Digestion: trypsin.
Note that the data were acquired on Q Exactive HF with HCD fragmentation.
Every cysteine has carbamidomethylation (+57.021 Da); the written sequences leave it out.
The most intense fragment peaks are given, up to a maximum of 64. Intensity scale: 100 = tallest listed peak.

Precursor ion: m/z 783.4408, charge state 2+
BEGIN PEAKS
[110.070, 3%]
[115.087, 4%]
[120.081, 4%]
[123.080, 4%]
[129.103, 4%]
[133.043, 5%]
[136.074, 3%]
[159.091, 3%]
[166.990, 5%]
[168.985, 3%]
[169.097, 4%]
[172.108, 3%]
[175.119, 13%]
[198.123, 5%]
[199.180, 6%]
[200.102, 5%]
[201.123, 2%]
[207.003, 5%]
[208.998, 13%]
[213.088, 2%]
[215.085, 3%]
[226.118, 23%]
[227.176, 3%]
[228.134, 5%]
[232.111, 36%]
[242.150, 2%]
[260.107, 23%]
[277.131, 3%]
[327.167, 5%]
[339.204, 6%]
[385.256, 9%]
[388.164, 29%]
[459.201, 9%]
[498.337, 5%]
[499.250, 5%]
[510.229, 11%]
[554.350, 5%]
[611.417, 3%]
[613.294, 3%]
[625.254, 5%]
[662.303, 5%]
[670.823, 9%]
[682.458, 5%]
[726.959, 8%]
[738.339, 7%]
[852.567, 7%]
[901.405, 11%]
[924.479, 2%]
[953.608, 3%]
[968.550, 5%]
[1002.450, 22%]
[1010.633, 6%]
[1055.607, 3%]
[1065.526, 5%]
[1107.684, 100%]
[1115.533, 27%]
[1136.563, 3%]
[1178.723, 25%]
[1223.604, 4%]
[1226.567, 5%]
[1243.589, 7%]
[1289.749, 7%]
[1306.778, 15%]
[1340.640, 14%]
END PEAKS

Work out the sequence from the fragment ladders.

A precursor at m/z 783.4408 with charge 2+ means a neutral mass of 1564.867 Da.

y ions read from the C-terminal end; the starting point is water plus a proton (19.018):
y1 175.119: +156.101 = R
y3 385.256: +210.137 = a gap that may be L/I + P (this step gives no order)
y4 498.337: +113.081 = L/I
y5 611.417: +113.080 = L/I
y6 682.458: +71.041 = A
y8 852.567: +170.109 = a gap that may be A + V, or G + L/I (this step gives no order)
y9 953.608: +101.041 = T
y10 1010.633: +57.025 = G
y11 1107.684: +97.051 = P
y12 1178.723: +71.039 = A
y13 1306.778: +128.055 = Q
What is left from the last y ion to MH+: 259.10 = a gap that may be C(+57.02) + V, or M + Q (this step gives no order)

The b-ion series, read from the N-terminus, with a start of 1.007 (one proton):
b2 260.107: +259.100 = a gap that may be C(+57.02) + V, or M + Q (this step gives no order)
b3 388.164: +128.057 = Q
b4 459.201: +71.037 = A

These steps get as far as (259.100 Da)QAPGT(170.109 Da)ALL(210.137 Da)R, leaving the gaps open. Leu and Ile weigh the same, so both are written L.

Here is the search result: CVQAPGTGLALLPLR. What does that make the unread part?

The gap of 259.100 is C[Carbamidomethyl]V, calculated 259.099.
The gap of 170.109 is GL, calculated 170.106.
The gap of 210.137 is PL, calculated 210.137.
Calculated mass 1564.876 Da; observed 1564.867 Da.

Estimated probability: 0.99
Fragment ions:
- 1107.684: y11
- 232.111: a2
- 388.164: b3
- 1178.723: y12
- 260.107: b2
- 226.118: APG internal
- 1306.778: y13
- 175.119: y1
- 385.256: y3
- 459.201: b4
- 852.567: y8
- 1289.749: y13-17
- 1010.633: y10
- 199.180: LL-28 internal
- 682.458: y6
- 133.043: a1
- 498.337: y4
- 554.350: y11^2+
- 327.167: APGT internal
- 228.134: VQ internal
- 200.102: QA internal
- 169.097: AP internal
- 172.108: QA-28 internal
- 611.417: y5
- 227.176: LL internal
- 953.608: y9
- 242.150: GLA internal